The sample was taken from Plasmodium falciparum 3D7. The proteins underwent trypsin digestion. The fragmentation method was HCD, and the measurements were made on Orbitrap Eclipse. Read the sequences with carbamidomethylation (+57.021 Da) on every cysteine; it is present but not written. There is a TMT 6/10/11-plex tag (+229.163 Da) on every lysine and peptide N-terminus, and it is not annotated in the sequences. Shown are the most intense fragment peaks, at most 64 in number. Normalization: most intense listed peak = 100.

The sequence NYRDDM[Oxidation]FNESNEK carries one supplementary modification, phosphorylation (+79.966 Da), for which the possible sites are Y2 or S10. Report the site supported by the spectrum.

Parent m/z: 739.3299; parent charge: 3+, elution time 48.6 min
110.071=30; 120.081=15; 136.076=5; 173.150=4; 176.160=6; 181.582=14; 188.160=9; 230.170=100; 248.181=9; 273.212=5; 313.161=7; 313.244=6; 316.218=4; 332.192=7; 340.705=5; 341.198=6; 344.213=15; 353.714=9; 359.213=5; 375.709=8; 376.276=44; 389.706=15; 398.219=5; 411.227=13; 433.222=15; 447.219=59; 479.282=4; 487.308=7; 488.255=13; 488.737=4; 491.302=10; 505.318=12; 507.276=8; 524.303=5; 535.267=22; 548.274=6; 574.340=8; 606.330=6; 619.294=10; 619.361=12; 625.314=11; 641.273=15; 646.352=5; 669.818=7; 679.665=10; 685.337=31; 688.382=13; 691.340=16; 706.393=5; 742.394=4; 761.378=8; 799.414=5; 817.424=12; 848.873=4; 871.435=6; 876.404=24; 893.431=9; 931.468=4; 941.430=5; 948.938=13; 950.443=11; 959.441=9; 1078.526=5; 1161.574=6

The evidence from b4++ at 389.706, b5++ at 447.219 and b5 at 893.431 fits S10 and not Y2. It is on S10, making the peptide NYRDDM[Oxidation]FNES[Phospho]NEK.

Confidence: 0.99
Explained peaks:
376.276: y1
505.318: y2
619.361: y3
344.213: b1
507.276: b2
332.192: b3++
389.706: b4++
893.431: b5
447.219: b5++
487.308: y2-H2O
688.382: y4-H3PO4
817.424: y5-H3PO4
931.468: y6-H3PO4
1078.526: y7-H3PO4
646.352: b3-NH3
761.378: b4-NH3
876.404: b5-NH3
316.218: a1
479.282: a2
120.081: immonium F
136.076: immonium Y
230.170: cleaved tag